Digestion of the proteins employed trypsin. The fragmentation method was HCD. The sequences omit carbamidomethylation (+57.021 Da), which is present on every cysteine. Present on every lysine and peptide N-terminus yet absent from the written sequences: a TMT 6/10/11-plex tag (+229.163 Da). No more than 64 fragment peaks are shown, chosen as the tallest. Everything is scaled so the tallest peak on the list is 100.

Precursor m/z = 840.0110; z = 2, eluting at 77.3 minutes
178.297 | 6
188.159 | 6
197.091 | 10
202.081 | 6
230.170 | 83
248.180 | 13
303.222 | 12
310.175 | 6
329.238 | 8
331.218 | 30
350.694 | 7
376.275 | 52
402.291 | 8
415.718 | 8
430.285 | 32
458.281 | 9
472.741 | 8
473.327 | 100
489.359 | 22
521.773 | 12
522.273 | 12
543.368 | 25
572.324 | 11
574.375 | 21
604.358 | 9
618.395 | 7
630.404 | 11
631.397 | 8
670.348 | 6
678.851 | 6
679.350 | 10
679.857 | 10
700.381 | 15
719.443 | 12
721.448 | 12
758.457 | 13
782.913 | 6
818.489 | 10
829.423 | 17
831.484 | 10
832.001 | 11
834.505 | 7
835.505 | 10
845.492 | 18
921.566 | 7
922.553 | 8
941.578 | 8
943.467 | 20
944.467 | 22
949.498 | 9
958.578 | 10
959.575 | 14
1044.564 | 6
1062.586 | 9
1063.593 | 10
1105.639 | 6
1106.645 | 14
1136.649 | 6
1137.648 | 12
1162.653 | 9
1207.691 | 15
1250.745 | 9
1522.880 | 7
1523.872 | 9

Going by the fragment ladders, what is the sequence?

The precursor is at m/z 840.0110, its charge is 2+, and its neutral mass is 1678.007 Da.

With water plus a proton (19.018) as the starting point, the y ladder from the C-terminus reads:
y1 376.275: +357.257 = K(+229.16)
y2 473.327: +97.052 = P
y3 574.375: +101.048 = T
y4 721.448: +147.073 = F
y6 921.566: +200.118 = perhaps L/I + S, or T + V (order unknown)
y8 1136.649: +215.083 = perhaps N + T, or Q + S (order unknown)
MH+ - last y ion: 542.37 = a gap, not read here

b ladder as read from the N-terminus, with a proton (1.007) as the base:
b1 331.218: +330.211 = T with the terminal +229.16
b2 430.285: +99.067 = V
b3 543.368: +113.083 = L/I
b4 630.404: +87.036 = S
b5 758.457: +128.053 = Q
b6 845.492: +87.035 = S
b7 958.578: +113.086 = L/I
b8 1105.639: +147.061 = F
From the last b ion to the whole peptide (MH+, less water): 555.37 = a gap, not read here

So the match is TVLSQSLFTPK, and its mass works out to 1678.007 Da. Caveat: nothing in these steps tells L from I.

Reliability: 99%
Labelled peaks: {"376.28": "y1", "473.33": "y2", "574.38": "y3", "721.45": "y4", "921.57": "y6", "1136.65": "y8", "331.22": "b1", "430.29": "b2", "543.37": "b3", "630.40": "b4", "758.46": "b5", "845.49": "b6", "958.58": "b7", "1105.64": "b8", "303.22": "a1", "402.29": "a2", "230.17": "intact tag"}